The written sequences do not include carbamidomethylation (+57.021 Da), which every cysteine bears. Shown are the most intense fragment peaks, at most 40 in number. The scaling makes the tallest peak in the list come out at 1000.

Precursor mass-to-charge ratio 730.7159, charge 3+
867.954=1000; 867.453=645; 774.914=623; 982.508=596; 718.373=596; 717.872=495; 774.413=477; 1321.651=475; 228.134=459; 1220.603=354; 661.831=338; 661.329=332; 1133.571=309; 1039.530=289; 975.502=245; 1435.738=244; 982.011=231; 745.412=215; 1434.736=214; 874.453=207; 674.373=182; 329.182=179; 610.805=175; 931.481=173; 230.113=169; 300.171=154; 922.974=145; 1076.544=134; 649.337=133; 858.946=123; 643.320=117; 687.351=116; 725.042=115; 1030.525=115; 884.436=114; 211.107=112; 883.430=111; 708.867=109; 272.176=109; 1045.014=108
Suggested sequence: unassigned

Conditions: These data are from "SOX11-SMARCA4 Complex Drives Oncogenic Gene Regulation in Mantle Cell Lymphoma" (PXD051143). The sample analysed here came from Homo sapiens. Sample details: strain: JVM2; material: nuclear protein extract; genotype: BioID2 only (control); treatment: doxycycline 0.1 ug/mL and biotin 50 uM; time: 24 h; extract: streptavidin pull-down of biotinylated proteins. Peptides were produced with trypsin as the protease. Setup: Orbitrap Fusion Lumos, HCD.